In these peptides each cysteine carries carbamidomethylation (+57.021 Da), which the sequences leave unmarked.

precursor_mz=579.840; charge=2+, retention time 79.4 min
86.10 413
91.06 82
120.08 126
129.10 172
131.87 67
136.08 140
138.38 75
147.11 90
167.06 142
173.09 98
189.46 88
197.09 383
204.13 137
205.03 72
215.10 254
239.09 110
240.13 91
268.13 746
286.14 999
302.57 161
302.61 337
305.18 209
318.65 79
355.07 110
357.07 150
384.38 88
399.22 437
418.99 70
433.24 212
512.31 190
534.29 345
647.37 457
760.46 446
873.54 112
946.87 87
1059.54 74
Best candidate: [Acetyl]-ATALLITGATGK
Reliability: 99%
Mods: acetylation on the N-terminus
Chemical formula: C51H91N13O17
Calculated mass: 1157.6656 Da
Share of listed intensity explained: 73%
Cleavages seen: 9 of 11
Protein: NmrA-like domain-containing protein (ASPBRDRAFT_36379, A0A1L9UZQ4)
Order not shown by the fragments: A1-T2, G8-A9
What each peak is: 86.10 Imm-L/I; 129.10 y1-H2O; 147.11 y1; 173.09 int. TA; 197.09 b2-H2O; 204.13 y2; 215.10 b2; 268.13 b3-H2O; 286.14 b3; 305.18 y3; 399.22 b4; 433.24 y5; 512.31 b5; 534.29 y6; 647.37 y7; 760.46 y8; 873.54 y9

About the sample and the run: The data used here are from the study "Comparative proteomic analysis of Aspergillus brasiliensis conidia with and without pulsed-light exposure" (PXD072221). Source organism: Aspergillus brasiliensis CBS 101740. Recorded for this sample: strain: CBS 101740; material: conidia; treatment: untreated control; dose: 0 J/cm2. Protease: trypsin. These spectra were measured on Q Exactive HF.